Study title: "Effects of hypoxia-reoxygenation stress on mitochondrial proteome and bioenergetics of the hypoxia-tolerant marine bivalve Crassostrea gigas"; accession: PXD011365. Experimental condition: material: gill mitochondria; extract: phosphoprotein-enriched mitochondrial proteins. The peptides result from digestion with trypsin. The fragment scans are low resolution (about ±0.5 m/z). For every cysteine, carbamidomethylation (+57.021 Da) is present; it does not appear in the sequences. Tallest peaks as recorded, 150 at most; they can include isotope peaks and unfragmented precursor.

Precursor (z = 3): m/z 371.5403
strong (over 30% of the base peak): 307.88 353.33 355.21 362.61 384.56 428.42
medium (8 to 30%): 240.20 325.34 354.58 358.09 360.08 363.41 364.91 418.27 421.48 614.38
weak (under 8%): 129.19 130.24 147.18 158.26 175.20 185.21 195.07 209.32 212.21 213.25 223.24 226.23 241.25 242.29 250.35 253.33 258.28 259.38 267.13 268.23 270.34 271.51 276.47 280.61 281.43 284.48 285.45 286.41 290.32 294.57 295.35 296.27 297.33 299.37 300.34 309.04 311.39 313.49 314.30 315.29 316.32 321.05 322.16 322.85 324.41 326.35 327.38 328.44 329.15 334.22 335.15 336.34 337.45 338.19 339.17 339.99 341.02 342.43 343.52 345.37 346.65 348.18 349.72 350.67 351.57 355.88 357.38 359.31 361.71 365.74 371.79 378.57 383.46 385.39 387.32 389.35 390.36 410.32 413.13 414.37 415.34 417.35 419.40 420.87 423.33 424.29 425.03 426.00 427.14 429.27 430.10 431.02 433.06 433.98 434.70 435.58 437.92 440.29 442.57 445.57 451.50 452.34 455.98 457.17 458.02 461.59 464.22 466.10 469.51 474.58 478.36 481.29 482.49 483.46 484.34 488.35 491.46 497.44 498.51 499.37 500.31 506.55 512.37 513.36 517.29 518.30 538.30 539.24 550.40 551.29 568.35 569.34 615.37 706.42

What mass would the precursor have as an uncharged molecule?
The value is 1111.599 Da, the product of (m/z − 1.00728) and 3.

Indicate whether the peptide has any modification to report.
Negative.

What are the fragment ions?
y1: 175.20
y3: 389.35
y4: 517.29
y5: 614.38
y5^2+: 307.88
y7^2+: 428.42
b6^2+: 362.61
b2-18: 240.20
b3-18: 353.33
b4-18: 481.29
y3 iso1: 390.36
y4 iso1: 518.30
y5 iso1: 615.37

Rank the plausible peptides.
EQIKPQVDR, 0.99

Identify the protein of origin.
Adenosylhomocysteinase (CGI_10020662, K1RW85), residues 320 to 328; the same sequence is also encoded elsewhere (other genes: 1).

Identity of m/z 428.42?
The signal at m/z 428.42 is annotated y7^2+: the last 7 residues (IKPQVDR), charge 2+.